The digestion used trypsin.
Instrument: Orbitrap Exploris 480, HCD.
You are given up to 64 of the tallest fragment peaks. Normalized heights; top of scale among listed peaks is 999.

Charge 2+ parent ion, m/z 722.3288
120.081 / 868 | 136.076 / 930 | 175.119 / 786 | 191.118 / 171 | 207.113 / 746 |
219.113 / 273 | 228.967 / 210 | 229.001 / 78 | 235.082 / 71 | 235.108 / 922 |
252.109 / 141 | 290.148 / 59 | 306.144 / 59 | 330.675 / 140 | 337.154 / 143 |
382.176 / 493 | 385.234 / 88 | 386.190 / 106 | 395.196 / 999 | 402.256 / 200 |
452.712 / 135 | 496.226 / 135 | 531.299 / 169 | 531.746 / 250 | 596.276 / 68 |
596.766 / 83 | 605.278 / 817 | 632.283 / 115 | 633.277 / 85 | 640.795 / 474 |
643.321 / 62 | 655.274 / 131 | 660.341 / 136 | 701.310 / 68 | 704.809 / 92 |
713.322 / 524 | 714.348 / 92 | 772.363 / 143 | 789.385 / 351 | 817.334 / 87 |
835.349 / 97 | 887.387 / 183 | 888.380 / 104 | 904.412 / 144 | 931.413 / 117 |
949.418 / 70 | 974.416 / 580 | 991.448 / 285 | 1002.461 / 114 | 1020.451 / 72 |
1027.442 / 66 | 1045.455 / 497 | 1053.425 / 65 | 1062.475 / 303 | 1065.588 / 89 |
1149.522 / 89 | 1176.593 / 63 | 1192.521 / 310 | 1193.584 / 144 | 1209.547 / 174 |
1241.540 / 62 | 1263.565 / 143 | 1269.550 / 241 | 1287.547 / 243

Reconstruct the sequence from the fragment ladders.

The precursor has m/z 722.3288 and charge 2+, which gives a neutral mass of 1442.643 Da.

From a start of water plus a proton (19.018), the y ions read from the C-terminal end:
y1 175.119: +156.101 = R
y3 402.256: +227.137 = a mass that would fit A + R, or L/I + N, or Q + V
y4 531.299: +129.043 = E
y5 660.341: +129.042 = E
y6 789.385: +129.044 = E
y7 904.412: +115.027 = D
y8 991.448: +87.036 = S
y9 1062.475: +71.027 = A
y10 1209.547: +147.072 = F
Last y ion to whole peptide (MH+): 234.10 = a mass that would fit A + Y, or F + S, or H + P

Start at 1.007 (a proton) and follow the b series from the N-terminus:
b2 235.108: +234.101 = a mass that would fit A + Y, or F + S, or H + P
b3 382.176: +147.068 = F
b(n) 655.274: +273.098 = a mass that would fit C(+57.02) + L/I, or S + W
b(n) 1269.550: +614.276 = an open gap
Remaining mass between the last b ion and MH+ - H2O: 156.09 = R

So far the sequence reads [gap 234.101]FASDEEE[gap 227.137]R, with masses in place of the unread parts.

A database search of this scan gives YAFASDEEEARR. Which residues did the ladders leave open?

The gap of 234.101 is YA, calculated 234.100.
The gap of 227.137 is AR, calculated 227.138.
The peptide's calculated mass is 1442.643 Da.

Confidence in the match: 0.99
Fragment ions: imm(F) at 120.081; imm(Y) at 136.076; y1 at 175.119; AF-28 internal at 191.118; a2 at 207.113; AF internal at 219.113; b2 at 235.108; AFA internal at 290.148; FAS internal at 306.144; b3 at 382.176; y3-17 at 385.234; y6-18(2+) at 386.190; y6(2+) at 395.196; y3 at 402.256; y7(2+) at 452.712; y8(2+) at 496.226; y4 at 531.299; y9(2+) at 531.746; y10-18(2+) at 596.276; y10-17(2+) at 596.766; y10(2+) at 605.278; y11-17(2+) at 632.283; y11(2+) at 640.795; y5-17 at 643.321; b6 at 655.274; y5 at 660.341; p-18(2+) at 713.322; y6-17 at 772.363; y6 at 789.385; y7-17 at 887.387; y7 at 904.412; y8-17 at 974.416; y8 at 991.448; y9-17 at 1045.455; y9 at 1062.475; y10-17 at 1192.521; y10 at 1209.547; a11 at 1241.540; y11-17 at 1263.565; b11 at 1269.550